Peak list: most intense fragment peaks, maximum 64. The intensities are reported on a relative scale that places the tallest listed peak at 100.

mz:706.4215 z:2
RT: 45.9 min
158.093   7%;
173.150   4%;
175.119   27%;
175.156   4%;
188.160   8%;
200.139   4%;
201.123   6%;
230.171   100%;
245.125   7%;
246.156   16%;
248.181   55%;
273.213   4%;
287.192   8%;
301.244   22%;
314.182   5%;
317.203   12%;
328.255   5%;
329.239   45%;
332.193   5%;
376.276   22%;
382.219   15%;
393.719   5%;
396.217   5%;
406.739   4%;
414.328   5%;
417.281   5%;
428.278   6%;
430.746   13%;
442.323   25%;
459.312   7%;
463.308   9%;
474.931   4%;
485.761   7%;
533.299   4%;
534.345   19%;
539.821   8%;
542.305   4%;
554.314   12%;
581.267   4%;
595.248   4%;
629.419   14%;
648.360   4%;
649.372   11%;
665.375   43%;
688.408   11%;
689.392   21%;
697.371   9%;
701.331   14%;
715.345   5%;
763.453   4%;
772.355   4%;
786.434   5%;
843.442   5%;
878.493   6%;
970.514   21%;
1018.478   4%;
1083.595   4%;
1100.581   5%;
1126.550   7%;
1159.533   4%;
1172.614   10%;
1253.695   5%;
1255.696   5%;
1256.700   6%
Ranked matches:
1. (+229.16)-VLPSHDASK(+229.16), probability 0.99
Elemental formula: C57[13C]8H108N14[15N]2O18
Theoretical neutral mass: 1410.8237 Da
Backbone bonds with an ion: 7 of 8
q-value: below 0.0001
Measured neutral mass: 1410.828 Da
Peak identities:
- 376.276: y1
- 463.308: y2
- 534.345: y3
- 649.372: y4
- 786.434: y5
- 393.719: y5^2
- 970.514: y7
- 485.761: y7^2
- 1083.595: y8
- 542.305: y8^2
- 329.239: b1
- 442.323: b2
- 878.493: b6
- 533.299: y8-H2O^2
- 430.746: b6-H2O^2
- 301.244: a1
- 414.328: a2
- 595.248: int PSHDAS
- 230.171: whole tag

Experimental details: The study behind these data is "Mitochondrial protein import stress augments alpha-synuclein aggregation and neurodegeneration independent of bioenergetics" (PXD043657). organism=Mus musculus. Recorded for this sample: material: spinal cord, Triton X-100 insoluble fraction; extract: 0.5% Triton X-100 insoluble fraction. The protease used was trypsin. The peptides were measured on Orbitrap Fusion Lumos.